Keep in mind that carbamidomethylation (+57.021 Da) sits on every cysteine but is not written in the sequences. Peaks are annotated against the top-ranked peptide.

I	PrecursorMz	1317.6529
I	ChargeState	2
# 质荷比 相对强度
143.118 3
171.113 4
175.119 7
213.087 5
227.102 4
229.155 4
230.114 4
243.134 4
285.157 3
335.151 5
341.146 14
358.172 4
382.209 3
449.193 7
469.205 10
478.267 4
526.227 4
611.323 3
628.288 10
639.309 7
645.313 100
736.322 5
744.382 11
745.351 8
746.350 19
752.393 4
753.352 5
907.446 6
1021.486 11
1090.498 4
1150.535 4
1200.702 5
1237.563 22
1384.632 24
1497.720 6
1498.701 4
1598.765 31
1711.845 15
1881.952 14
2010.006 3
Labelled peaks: a2 (143.12) | b2 (171.11) | y1 (175.12) | internal PD (213.09) | b3 (285.16) | y2 (335.15) | internal PDQ (341.15) | b4 (382.21) | y3 (449.19) | internal PDQQ (469.21) | internal PDQQG (526.23) | y5-NH3 (628.29) | internal PDQQGL (639.31) | y5 (645.31) | b7-NH3 (736.32) | y6 (744.38) | b7 (753.35) | y7 (907.45) | y8 (1021.49) | y9 (1150.54) | y10 (1237.56) | y11 (1384.63) | y12 (1497.72) | y13 (1598.77) | y14 (1711.85) | y16 (1881.95) | y17 (2010.01)
Likeliest peptide: GLNPDQQGLITLFSENYVPVNCR [99%]
Mods: only the fixed ones; Chemical formula: C115H180N32O37S; Error: +0.2 ppm; Intensity explained: 83%; Bond coverage: 18 of 22; Precursor neutral mass: 2633.291 Da; Residues whose order the peaks leave open: G1-L2, D5-Q6, G8-L9, P19-V20

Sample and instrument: Species in the dataset: Spodoptera frugiperda and Trichoplusia ni. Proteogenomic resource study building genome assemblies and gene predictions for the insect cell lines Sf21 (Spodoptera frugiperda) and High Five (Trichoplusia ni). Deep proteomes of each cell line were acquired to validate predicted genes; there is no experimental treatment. Digest: trypsin. The software merged each recognised isotope cluster into one peak at charge 1.